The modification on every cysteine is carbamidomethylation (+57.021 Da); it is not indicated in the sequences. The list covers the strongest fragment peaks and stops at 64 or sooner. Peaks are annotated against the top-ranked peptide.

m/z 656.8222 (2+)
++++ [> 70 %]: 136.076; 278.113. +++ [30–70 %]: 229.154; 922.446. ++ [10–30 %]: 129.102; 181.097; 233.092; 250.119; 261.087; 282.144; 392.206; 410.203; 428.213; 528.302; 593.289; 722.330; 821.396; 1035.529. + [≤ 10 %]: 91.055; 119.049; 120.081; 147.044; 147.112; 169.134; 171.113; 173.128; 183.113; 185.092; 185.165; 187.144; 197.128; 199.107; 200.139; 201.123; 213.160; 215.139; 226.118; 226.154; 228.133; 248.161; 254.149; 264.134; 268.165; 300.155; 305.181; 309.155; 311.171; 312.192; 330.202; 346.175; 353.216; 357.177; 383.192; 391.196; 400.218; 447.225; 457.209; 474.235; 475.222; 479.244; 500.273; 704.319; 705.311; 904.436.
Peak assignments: 129.102 y1-H2O; 136.076 imm Y; 147.112 y1; 173.128 int(TV-CO); 183.113 int(TV-H2O); 187.144 int(LT-CO); 197.128 int(LT-H2O); 200.139 int(NL-CO); 201.123 int(TV); 215.139 int(LT); 228.133 int(NL); 248.161 y2; 250.119 a2; 261.087 b2-NH3; 278.113 b2; 305.181 y3; 391.196 b3; 474.235 b4-H2O; 475.222 b4-NH3; 479.244 y5; 593.289 y6; 704.319 y7-H2O; 722.330 y7; 821.396 y8; 904.436 y9-H2O; 922.446 y9; 1035.529 y10
Shortlist: {"YNLTVENSSGTK": "firm"}
Modified residues: none
Elemental formula: C55H89N15O22
Theoretical neutral mass: 1311.6307 Da
Precursor mass error: -0.6 ppm
Explained intensity: 57%
Observed mass: 1311.630 Da

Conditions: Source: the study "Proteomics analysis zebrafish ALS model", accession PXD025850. The sample was obtained from Danio rerio. Proteins were subjected to digestion with trypsin. MS used: Q Exactive.